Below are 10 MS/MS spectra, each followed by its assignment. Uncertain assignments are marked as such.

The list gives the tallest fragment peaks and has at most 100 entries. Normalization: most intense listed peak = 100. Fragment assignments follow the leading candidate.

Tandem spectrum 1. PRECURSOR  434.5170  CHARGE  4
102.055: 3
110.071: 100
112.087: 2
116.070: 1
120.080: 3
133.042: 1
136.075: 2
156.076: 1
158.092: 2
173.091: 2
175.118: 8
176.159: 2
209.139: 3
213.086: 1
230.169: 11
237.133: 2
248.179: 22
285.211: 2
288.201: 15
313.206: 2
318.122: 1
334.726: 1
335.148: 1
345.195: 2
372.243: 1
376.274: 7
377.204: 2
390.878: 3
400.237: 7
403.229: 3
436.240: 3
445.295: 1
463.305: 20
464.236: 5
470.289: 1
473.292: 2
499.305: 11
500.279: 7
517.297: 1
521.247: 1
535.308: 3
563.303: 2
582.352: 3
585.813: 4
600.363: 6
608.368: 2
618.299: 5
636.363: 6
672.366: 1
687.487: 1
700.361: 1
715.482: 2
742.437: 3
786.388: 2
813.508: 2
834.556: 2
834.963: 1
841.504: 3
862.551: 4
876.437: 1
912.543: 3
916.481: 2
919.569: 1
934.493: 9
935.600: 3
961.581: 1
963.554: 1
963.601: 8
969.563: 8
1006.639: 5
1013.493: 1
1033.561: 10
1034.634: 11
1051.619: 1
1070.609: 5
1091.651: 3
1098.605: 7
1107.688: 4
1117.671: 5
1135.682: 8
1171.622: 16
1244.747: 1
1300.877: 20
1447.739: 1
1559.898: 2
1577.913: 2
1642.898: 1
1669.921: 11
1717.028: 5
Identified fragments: {"110.071": "Imm-H", "120.080": "Imm-F", "230.169": "intact tag", "376.274": "y1", "445.295": "y2-18", "463.305": "y2", "473.292": "b4-18^2+", "582.352": "y3-18", "600.363": "y3", "687.487": "a2", "715.482": "b2", "834.556": "a3", "862.551": "b3", "935.600": "a4", "963.601": "b4", "1006.639": "a5", "1034.634": "b5", "1107.688": "a6", "1117.671": "b6-18", "1135.682": "b6"}
Matches:
  (tmt)-K(tmt)QFTATHSK(tmt) | 0.95
Elemental formula: C70[13C]12H134N17[15N]3O20
Theoretical neutral mass: 1734.0397 Da
Bonds covered: 7 of 8
Source protein: Peptidase M20 domain-containing protein 2 (NEMVEDRAFT_v1g132910, A7SUT4)
Location: 367-375

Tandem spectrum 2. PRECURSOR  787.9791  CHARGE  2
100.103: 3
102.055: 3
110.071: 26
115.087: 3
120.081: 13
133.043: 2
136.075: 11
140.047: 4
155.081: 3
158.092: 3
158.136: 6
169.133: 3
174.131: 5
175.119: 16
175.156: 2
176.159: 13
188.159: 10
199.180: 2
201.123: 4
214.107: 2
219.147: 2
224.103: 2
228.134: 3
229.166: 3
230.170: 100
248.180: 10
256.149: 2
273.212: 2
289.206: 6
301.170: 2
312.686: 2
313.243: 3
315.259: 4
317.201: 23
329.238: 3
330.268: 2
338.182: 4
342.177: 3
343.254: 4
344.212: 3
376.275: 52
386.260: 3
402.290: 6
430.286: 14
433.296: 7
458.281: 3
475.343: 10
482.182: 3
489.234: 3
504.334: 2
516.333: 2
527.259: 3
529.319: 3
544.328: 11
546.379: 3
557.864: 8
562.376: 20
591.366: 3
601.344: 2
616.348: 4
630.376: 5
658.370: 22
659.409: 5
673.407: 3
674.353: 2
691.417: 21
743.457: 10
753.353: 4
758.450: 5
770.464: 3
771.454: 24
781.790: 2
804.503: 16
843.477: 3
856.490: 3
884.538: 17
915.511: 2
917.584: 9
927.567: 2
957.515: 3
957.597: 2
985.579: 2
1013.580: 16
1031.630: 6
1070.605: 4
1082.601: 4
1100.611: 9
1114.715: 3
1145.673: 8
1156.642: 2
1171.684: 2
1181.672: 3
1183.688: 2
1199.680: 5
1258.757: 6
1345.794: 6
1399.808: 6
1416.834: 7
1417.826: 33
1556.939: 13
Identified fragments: none made
Matches: unknown

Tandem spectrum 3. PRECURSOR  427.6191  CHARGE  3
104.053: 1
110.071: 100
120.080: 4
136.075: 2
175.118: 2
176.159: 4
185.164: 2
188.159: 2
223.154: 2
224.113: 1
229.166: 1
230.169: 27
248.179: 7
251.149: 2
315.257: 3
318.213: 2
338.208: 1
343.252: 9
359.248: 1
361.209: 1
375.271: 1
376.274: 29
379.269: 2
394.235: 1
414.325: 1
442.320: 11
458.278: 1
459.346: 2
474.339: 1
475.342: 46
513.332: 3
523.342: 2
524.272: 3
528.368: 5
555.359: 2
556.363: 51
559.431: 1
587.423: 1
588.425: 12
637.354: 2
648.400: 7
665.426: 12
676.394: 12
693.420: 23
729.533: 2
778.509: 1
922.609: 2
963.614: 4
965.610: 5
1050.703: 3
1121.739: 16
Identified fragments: {"110.071": "Imm-H", "223.154": "internal HL-28", "230.169": "intact tag", "251.149": "internal HL", "315.257": "a1", "338.208": "b4-18^2+", "343.252": "b1", "359.248": "y1-17", "376.274": "y1", "414.325": "a2", "442.320": "b2", "475.342": "y2", "528.368": "a3", "556.363": "b3", "588.425": "y3", "665.426": "a4", "676.394": "b4-17", "693.420": "b4"}
Matches:
  (tmt)-LVNHLVK(tmt) | 0.95
Elemental formula: C54[13C]8H107N13[15N]2O13
Theoretical neutral mass: 1279.8382 Da
Bonds covered: 6 of 6
Source protein: Huntingtin (NEMVEDRAFT_v1g196942, A7RGU1)
Location: 1014-1020

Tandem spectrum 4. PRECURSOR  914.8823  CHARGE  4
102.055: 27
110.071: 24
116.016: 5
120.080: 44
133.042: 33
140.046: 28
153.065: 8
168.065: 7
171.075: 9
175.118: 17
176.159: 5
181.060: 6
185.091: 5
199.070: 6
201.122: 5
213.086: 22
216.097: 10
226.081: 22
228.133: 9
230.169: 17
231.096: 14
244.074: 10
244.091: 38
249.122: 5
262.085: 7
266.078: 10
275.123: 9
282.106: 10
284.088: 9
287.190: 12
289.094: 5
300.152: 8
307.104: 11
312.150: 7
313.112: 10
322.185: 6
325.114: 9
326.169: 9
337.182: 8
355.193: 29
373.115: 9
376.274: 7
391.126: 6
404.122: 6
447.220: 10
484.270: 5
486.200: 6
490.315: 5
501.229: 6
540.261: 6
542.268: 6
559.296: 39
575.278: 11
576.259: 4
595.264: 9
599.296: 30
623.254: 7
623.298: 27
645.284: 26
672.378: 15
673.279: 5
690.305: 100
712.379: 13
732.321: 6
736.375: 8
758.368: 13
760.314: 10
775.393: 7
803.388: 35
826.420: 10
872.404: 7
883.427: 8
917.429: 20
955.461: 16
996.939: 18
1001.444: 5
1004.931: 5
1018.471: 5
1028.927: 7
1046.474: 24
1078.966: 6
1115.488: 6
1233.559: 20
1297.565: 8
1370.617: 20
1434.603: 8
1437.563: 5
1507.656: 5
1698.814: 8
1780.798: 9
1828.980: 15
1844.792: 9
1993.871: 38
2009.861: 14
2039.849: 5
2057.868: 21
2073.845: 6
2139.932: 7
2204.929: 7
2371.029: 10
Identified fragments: none made
Matches: unassigned

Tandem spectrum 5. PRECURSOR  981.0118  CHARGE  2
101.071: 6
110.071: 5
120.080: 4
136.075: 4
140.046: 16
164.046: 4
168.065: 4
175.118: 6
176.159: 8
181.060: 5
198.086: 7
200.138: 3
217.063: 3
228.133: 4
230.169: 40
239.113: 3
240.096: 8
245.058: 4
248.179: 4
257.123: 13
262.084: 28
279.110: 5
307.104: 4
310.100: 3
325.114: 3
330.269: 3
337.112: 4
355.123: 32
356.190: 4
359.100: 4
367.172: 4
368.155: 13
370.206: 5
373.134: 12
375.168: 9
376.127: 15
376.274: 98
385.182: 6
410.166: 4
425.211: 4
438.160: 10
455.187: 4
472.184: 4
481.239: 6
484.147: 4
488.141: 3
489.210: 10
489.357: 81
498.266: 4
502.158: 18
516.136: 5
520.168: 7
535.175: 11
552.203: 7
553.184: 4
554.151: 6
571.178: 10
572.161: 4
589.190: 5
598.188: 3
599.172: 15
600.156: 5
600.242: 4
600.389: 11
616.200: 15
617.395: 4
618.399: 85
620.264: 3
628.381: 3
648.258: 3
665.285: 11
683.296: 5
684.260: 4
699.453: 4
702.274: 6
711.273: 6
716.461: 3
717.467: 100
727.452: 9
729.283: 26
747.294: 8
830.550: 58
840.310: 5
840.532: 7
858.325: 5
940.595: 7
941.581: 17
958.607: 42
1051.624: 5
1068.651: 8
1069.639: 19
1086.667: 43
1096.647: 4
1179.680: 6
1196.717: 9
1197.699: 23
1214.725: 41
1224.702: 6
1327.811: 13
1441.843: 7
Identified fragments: none made
Matches: unidentified

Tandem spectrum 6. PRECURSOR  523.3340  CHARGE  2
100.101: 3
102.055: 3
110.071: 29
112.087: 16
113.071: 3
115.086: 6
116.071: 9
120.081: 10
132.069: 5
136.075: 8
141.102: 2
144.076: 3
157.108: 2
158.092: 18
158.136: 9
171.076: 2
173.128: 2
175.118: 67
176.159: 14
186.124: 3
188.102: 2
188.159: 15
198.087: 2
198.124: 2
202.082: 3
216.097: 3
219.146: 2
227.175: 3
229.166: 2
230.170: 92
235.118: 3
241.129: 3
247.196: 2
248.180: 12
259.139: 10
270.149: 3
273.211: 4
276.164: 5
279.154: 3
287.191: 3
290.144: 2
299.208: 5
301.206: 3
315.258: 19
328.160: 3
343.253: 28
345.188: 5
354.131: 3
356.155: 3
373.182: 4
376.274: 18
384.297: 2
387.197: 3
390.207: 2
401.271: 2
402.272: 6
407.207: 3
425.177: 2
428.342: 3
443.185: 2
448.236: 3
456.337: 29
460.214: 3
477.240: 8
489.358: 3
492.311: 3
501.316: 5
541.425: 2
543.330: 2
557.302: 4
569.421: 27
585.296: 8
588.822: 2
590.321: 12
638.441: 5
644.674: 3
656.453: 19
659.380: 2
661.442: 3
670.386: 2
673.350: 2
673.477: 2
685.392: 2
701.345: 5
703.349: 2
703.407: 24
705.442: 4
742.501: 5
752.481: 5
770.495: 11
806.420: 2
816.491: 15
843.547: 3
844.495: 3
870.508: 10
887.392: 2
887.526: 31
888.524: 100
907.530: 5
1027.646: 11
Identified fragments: {"112.087": "Imm-R-17", "157.108": "y1-18", "158.092": "y1-17", "175.118": "y1", "230.170": "intact tag", "259.139": "y2-17", "276.164": "y2", "315.258": "a1", "343.253": "b1", "373.182": "y3-17", "390.207": "y3", "428.342": "a2", "456.337": "b2", "460.214": "y4-17", "477.240": "y4", "541.425": "a3", "569.421": "b3", "590.321": "y5", "638.441": "b4-18", "656.453": "b4", "685.392": "y6-18", "703.407": "y6", "742.501": "a5", "752.481": "b5-18", "770.495": "b5"}
Matches:
  (tmt)-LLLSNTR | 0.95
Elemental formula: C43[13C]4H85N12[15N]O13
Theoretical neutral mass: 1044.6494 Da
Bonds covered: 6 of 6
Source protein: UBA domain-containing protein (NEMVEDRAFT_v1g197370, A7RHX6)
Location: 660-666

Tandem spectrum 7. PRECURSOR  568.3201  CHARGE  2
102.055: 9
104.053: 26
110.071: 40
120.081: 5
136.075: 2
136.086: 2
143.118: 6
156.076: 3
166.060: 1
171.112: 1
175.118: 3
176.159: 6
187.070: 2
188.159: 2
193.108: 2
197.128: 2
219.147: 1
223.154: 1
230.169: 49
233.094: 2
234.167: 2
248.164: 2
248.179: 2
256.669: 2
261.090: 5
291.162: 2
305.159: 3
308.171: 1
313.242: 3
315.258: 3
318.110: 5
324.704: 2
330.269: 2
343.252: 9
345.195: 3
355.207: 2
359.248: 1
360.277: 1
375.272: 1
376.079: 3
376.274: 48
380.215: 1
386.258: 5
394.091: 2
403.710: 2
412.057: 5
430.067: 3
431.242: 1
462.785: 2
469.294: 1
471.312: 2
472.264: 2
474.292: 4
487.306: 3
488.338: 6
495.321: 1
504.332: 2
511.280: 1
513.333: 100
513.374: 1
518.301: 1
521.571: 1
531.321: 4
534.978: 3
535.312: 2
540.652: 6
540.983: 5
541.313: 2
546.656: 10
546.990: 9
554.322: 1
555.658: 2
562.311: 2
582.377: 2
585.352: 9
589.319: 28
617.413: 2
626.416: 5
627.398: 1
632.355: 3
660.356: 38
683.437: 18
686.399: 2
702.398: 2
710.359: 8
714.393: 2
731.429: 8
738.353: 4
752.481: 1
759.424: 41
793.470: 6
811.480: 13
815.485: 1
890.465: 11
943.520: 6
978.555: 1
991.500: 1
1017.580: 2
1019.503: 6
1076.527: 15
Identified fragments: none made
Matches: unidentified

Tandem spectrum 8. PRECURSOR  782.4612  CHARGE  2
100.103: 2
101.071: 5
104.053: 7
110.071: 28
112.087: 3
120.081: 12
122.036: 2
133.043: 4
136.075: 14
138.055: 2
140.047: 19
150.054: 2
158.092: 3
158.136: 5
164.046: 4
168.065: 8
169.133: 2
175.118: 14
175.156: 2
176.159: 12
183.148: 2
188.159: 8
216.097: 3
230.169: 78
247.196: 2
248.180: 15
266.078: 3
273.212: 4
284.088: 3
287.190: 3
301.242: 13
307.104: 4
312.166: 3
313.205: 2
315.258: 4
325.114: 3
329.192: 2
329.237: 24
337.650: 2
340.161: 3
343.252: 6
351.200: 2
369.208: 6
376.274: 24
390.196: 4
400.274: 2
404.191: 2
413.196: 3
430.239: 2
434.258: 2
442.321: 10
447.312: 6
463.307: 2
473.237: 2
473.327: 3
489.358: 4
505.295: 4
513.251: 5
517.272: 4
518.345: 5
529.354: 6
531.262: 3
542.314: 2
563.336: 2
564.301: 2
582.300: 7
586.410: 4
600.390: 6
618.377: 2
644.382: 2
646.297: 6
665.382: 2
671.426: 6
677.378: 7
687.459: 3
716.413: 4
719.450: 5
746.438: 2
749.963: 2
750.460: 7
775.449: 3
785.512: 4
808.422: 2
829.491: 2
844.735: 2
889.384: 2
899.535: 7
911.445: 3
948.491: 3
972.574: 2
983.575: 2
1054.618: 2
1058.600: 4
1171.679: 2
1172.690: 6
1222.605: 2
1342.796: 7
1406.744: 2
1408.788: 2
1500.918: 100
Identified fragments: {"104.053": "Imm-M", "230.169": "intact tag", "301.242": "a1", "329.237": "b1", "376.274": "y1", "442.321": "b2", "447.312": "y2", "518.345": "y3", "529.354": "b3", "600.390": "b4", "665.382": "y4", "671.426": "b5", "716.413": "y5-64", "750.460": "precursor-64^2+", "829.491": "y6-64", "899.535": "b7", "1058.600": "y9-64", "1171.679": "y10-64"}
Matches:
  (tmt)-VISAALDM(ox)AAK(tmt) | 0.95
Elemental formula: C63[13C]8H124N14[15N]2O20S
Theoretical neutral mass: 1562.9108 Da
Bonds covered: 9 of 10
Source protein: Delta(3,5)-Delta(2,4)-dienoyl-CoA isomerase, mitochondrial (NEMVEDRAFT_v1g114223, A7SDI6)
Location: 209-219

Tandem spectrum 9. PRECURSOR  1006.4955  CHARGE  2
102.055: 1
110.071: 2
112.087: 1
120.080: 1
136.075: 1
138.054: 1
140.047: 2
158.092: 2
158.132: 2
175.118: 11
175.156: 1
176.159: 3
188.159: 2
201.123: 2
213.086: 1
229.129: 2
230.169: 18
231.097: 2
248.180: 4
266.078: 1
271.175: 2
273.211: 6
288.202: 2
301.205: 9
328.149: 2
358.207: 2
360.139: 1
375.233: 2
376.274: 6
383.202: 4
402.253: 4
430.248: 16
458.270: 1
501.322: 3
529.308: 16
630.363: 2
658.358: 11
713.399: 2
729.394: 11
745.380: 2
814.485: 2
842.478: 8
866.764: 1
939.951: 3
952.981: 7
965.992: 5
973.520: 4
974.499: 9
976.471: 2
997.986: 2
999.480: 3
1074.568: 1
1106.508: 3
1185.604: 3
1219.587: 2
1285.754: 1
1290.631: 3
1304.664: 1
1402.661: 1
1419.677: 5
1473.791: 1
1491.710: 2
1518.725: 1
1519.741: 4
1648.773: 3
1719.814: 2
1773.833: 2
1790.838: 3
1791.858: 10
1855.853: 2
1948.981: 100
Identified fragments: none made
Matches: unassigned

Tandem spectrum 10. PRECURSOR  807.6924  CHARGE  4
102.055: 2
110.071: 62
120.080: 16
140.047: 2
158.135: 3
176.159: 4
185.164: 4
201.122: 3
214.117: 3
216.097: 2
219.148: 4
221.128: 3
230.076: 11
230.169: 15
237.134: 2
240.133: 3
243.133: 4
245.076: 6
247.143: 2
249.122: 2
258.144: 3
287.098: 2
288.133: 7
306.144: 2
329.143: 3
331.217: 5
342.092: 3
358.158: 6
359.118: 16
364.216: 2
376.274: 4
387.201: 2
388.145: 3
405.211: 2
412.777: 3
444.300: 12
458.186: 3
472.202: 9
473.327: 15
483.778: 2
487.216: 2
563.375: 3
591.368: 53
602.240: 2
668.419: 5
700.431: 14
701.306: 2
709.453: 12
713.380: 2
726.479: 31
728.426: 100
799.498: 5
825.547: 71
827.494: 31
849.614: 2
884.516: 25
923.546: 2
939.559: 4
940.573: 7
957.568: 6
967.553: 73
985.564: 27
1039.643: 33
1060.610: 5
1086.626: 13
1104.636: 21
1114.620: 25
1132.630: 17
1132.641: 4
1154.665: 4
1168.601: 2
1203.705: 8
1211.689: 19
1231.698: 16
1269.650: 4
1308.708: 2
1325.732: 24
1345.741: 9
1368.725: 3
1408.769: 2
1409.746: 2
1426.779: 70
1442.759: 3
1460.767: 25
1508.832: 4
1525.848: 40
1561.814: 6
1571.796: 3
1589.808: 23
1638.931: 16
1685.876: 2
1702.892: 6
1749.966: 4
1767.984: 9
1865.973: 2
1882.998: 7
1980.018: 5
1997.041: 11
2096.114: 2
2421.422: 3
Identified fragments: none made
Matches: unidentified

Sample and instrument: Species: Nematostella vectensis. Proteins were subjected to digestion with trypsin. Instrument for these spectra: Q Exactive.